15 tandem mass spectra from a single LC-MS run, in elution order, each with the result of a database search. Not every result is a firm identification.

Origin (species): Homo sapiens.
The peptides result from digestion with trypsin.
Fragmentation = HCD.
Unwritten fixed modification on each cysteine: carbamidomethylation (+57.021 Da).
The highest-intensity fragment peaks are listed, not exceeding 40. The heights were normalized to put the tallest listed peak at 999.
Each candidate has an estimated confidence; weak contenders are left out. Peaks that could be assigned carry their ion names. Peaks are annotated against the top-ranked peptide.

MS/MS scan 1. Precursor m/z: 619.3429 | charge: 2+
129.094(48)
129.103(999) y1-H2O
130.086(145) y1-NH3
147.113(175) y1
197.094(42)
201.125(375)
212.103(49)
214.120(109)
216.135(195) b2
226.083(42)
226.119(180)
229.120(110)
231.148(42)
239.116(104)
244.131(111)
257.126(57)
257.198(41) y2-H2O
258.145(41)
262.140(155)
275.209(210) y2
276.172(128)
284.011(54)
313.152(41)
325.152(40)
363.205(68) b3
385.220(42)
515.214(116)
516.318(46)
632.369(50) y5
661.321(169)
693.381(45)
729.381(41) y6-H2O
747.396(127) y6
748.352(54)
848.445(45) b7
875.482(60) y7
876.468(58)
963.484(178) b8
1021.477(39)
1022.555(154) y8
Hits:
1) SKFKDLEDKK (confident, 99%)
Backbone bonds with an ion: 7 of 9 | Stretches of unproven order: S1-K2, L6-E7

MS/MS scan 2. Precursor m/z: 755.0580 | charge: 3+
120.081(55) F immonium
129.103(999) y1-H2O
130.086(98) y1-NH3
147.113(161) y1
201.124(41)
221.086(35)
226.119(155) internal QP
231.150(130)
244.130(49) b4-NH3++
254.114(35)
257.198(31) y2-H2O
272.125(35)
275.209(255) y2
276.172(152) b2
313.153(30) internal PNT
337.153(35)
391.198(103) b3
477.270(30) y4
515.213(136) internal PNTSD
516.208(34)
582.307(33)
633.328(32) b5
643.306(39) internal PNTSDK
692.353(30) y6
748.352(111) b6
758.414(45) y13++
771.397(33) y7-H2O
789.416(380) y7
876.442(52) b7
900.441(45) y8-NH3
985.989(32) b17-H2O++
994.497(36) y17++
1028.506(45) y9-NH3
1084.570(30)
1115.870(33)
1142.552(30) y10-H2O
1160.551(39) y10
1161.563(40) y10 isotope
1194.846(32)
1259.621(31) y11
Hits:
1) FKDLEDKKVN(+0.98)QQPNTSDKK (leaning, 70%)
2) FKDLEDKKVNQ(+0.98)QPNTSDKK (doubtful, 15%)
3) FKDLEDKKVNQQ(+0.98)PNTSDKK (doubtful, 10%)

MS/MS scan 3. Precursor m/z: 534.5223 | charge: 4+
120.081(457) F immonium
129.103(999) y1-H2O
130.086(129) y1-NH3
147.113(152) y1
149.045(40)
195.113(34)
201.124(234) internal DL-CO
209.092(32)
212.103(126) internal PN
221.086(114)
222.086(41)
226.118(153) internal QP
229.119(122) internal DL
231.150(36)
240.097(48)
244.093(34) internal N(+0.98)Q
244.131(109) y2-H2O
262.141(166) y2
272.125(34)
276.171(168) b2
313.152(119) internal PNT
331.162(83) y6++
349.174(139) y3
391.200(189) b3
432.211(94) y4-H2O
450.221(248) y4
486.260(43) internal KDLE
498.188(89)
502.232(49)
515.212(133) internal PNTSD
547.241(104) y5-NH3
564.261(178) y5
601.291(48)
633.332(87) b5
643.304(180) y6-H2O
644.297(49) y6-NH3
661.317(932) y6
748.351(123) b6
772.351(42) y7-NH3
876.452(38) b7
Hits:
1) FKDLEDKKVN(+0.98)QQPNTSDK (tentative, 50%)
2) FKDLEDKKVNQ(+0.98)QPNTSDK (doubtful, 30%)
3) FKDLEDKKVNQQ(+0.98)PNTSDK (doubtful, 20%)

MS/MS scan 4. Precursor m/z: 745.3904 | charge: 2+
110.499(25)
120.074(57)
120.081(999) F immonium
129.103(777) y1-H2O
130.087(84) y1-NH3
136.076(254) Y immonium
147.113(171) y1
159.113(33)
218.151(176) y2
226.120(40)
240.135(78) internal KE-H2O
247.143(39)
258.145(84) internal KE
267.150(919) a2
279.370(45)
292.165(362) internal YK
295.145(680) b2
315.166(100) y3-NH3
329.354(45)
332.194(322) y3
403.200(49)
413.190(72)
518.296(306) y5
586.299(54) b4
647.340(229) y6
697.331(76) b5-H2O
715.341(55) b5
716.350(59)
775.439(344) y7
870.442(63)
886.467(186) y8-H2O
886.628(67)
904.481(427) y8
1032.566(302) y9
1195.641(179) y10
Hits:
1) FFYKEKESVNAK (confident, 99%)
Backbone bonds with an ion: 9 of 11 | Stretches of unproven order: S8-V9

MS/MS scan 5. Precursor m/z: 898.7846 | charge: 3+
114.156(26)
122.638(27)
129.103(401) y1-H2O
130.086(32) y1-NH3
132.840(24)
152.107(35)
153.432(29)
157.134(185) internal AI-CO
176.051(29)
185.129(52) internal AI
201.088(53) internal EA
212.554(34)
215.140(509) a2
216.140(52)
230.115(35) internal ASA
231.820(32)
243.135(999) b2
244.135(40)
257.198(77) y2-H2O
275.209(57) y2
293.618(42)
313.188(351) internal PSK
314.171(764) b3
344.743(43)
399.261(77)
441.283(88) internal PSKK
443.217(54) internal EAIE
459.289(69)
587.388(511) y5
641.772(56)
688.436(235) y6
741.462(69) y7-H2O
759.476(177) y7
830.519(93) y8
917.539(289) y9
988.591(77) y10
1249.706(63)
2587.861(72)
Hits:
1) LEAIEDDSVKETDSSSASAATPSKKK (fairly confident, 90%)
Backbone bonds with an ion: 9 of 25 | Stretches of unproven order: L1-E2, I4-S16, P22-K24

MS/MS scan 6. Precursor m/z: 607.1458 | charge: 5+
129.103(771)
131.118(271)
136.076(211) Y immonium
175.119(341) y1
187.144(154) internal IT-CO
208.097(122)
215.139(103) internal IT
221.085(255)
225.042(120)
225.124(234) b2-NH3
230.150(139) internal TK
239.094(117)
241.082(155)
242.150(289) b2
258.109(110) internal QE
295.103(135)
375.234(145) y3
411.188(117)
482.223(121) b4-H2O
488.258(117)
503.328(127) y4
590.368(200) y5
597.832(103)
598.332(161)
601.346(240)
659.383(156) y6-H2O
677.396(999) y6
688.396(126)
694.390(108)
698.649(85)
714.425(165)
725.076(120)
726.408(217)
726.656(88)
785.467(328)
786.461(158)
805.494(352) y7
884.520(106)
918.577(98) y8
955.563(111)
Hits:
1) LQEEITKQSPTLQRNALYIKSSKISR (fairly confident, 90%)
Backbone bonds with an ion: 8 of 25 | Stretches of unproven order: L1-Q2, E3-Y18, I24-S25

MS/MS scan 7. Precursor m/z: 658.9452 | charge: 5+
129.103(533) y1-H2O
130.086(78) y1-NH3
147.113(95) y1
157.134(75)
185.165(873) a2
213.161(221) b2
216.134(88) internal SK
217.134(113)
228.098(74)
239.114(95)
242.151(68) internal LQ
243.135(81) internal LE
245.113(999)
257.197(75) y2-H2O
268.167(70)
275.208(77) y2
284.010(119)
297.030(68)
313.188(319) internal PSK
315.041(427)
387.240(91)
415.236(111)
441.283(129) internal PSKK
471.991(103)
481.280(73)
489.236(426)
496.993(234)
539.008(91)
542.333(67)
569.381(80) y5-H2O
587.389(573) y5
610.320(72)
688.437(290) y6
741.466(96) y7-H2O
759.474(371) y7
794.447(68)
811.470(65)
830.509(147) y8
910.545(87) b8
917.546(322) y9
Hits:
1) VLQQKLEAIEDDSVKETDSSSASAATPSKKK (fairly confident, 90%)
Backbone bonds with an ion: 9 of 30 | Stretches of unproven order: V1-L2, Q3-A8, I9-A22, P27-K29

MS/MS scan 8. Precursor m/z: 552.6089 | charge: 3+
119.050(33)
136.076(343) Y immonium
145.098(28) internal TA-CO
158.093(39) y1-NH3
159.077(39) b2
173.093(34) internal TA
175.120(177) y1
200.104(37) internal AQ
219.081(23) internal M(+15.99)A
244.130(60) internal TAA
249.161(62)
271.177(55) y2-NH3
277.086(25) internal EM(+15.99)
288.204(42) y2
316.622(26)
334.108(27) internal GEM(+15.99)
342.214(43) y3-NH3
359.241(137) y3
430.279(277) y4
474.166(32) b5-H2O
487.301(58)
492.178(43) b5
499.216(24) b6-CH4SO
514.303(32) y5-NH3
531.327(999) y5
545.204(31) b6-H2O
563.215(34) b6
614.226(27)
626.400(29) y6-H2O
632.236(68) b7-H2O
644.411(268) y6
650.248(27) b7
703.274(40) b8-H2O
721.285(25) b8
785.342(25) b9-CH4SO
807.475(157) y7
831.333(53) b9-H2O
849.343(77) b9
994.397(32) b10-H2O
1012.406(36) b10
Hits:
1) ASGEM(+15.99)ASAQYITAALR (confident, 99%)
Backbone bonds with an ion: 12 of 15 | Stretches of unproven order: A1-S2, G3-M5

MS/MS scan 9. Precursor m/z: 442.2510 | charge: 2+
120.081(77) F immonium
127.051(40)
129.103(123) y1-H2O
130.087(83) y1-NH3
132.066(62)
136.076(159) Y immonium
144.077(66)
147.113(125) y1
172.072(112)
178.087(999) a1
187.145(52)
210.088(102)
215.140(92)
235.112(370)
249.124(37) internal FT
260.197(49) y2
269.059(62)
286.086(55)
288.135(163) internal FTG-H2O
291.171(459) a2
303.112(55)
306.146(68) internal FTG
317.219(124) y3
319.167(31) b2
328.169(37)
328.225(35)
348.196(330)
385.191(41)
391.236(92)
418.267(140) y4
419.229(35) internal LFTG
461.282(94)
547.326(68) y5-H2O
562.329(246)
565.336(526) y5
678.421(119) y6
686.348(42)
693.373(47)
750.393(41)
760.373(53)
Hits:
1) (+42.01)-YLFTGLK (confident, 99%)
Backbone bonds with an ion: 6 of 6 | Stretches of unproven order: none

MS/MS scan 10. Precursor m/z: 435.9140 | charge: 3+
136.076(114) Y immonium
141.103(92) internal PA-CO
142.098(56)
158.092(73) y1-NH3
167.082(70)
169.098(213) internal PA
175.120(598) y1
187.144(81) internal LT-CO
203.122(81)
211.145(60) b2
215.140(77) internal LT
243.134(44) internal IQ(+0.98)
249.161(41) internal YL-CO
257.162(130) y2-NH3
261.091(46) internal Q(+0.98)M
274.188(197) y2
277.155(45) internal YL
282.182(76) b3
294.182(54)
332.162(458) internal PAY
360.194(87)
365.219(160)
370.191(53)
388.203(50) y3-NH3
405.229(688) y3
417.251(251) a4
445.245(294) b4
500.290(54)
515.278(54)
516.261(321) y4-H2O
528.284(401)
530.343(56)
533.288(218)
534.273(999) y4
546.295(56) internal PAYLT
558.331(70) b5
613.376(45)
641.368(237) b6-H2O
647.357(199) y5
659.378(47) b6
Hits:
1) LPAYLTIQ(+0.98)MVR (confident, 99%)
Backbone bonds with an ion: 9 of 10 | Stretches of unproven order: L1-P2

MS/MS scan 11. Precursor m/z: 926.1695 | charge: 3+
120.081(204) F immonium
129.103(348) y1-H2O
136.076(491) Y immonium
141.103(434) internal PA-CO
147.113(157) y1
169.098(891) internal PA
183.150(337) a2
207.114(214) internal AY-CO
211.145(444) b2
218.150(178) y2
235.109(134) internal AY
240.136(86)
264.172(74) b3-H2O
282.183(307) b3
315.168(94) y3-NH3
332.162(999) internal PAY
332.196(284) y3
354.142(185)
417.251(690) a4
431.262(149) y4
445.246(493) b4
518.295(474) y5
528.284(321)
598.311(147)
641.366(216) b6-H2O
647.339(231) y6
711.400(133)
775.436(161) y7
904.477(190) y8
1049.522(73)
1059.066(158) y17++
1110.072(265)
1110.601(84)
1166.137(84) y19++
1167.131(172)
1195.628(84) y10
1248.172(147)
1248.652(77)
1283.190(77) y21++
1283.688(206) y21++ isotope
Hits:
1) LPAYLTIQMVRFFYKEKESVNAK via the M+1 peak (fairly confident, 90%)
Backbone bonds with an ion: 13 of 22 | Stretches of unproven order: L1-P2, L5-T6, I7-F13, Y14-K15

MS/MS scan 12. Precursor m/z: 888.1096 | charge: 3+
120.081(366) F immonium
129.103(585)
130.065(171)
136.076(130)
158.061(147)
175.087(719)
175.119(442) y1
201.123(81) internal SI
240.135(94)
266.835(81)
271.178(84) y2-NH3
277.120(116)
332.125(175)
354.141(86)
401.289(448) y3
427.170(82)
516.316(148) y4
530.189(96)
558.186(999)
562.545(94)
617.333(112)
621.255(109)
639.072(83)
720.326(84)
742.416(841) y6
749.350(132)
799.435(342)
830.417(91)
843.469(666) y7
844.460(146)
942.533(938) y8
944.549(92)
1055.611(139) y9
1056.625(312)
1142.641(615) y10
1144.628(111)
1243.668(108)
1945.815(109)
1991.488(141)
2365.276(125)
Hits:
1) QDEWIKFDDDKVSIVTPEDILR via the M+1 peak (leaning, 65%)
2) Q(+0.98)DEWIKFDDDKVSIVTPEDILR (doubtful, 25%)

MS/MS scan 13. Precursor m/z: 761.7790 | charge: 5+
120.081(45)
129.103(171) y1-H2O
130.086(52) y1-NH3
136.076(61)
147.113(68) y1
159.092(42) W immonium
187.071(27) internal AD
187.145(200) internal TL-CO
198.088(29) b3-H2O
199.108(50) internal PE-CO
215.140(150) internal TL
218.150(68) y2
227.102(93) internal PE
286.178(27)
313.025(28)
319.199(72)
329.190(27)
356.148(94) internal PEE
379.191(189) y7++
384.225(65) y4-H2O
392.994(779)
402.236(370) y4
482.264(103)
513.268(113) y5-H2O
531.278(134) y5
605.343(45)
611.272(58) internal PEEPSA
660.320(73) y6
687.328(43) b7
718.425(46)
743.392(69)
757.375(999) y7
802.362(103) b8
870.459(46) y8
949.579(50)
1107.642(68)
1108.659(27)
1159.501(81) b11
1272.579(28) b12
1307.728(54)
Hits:
1) GGTLKDDDWGNIKIKN(+0.98)GMTLLMMGSADALPEEPSAK (leaning, 80%)
2) GGTLKDDDWGNIKIKNGMTLLMMGSADALPEEPSAK via the M+1 peak (doubtful, 10%)

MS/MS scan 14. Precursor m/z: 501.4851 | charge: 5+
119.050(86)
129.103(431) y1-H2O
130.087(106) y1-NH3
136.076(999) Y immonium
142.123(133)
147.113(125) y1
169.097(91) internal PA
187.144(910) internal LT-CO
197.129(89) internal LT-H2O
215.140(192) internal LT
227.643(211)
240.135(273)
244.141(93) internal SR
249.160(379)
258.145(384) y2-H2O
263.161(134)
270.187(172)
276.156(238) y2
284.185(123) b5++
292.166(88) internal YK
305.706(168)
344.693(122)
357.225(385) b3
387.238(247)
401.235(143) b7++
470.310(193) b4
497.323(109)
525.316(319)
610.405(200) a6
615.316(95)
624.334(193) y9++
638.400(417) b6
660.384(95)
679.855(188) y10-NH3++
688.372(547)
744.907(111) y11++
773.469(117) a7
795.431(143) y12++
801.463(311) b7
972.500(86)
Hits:
1) ISRLPAYLTIQMVRFFYKEK (confident, 99%)
Backbone bonds with an ion: 10 of 19 | Stretches of unproven order: I1-R3, I10-Q11, M12-K18

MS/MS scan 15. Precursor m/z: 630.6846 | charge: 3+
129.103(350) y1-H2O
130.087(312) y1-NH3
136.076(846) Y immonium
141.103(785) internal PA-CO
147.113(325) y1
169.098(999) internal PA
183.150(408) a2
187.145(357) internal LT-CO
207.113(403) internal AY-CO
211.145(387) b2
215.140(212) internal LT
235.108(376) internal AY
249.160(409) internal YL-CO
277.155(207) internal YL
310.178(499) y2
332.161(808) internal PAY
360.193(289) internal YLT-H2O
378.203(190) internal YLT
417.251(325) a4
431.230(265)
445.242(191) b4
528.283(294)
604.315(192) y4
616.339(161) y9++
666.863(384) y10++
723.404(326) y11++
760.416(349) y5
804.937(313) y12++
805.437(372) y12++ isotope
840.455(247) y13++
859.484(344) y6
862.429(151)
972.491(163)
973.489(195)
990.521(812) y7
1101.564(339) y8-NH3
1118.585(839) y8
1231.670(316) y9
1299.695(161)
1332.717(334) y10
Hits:
1) LPAYLTIQMVRFFYK (confident, 99%)
Backbone bonds with an ion: 12 of 14 | Stretches of unproven order: L1-P2